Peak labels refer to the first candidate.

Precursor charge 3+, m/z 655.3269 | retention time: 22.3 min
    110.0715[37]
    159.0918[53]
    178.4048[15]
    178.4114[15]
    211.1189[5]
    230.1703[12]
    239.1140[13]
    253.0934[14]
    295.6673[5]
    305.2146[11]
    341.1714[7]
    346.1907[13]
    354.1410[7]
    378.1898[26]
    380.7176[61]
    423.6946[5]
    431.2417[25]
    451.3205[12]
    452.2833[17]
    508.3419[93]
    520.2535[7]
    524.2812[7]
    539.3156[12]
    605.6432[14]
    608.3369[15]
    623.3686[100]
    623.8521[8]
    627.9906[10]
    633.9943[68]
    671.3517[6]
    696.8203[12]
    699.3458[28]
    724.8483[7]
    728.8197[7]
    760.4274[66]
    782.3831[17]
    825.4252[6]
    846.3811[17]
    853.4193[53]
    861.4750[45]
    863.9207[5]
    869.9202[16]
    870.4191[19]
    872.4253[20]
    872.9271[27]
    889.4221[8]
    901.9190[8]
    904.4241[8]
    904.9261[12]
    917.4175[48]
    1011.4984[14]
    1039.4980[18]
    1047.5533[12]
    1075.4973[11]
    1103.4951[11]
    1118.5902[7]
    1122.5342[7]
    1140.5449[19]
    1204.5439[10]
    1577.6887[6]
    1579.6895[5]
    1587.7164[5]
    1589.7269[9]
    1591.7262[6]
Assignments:
110.07  imm(H)
159.09  imm(W)
211.12  int. TH-CO
239.11  int. TH
253.09  int. HD
305.21  whole tag
354.14  int. THD
380.72  y4 2+
431.24  y5 2+
451.32  y1
452.28  b1
508.34  y2
524.28  y6 2+
539.32  b2
623.37  y3
633.99  p-CH4SO 3+
671.35  a3
699.35  b3
728.82  b9 2+
760.43  y4
782.38  b4-CH4SO
846.38  b4
853.42  b5-CH4SO
861.48  y5
889.42  a5
917.42  b5
1039.50  b6-CH4SO
1047.55  y6
1075.50  a6
1103.50  b6
1118.59  y7
1140.54  b7-CH4SO
1204.54  b7
Peptide matches: {"[TMTpro]-FSC[Carbamidomethyl]M[Oxidation]AWTHDGK[TMTpro]": 0.99}
Molecular formula: C74[13C]14H132N18[15N]4O24S2
Monoisotopic mass: 1962.9577 Da
Intensity explained: 73%
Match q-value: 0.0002
From protein: Prolyl endopeptidase (PREP, P48147)
Location: 173-183
Measured neutral mass: 1962.959 Da

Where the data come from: Source species: Homo sapiens. HCT116 NP-40 lysates treated 30 min with 1 mM metabolite or water, heated 48-58 °C, soluble fraction pooled, SP3 trypsin/LysC digestion, TMTpro labelling, basic RP fractionation (12 fractions), nanoLC-MS/MS on Orbitrap Fusion Lumos, HCD MS2. Digested with trypsin. Acquired on Orbitrap Fusion Lumos with HCD.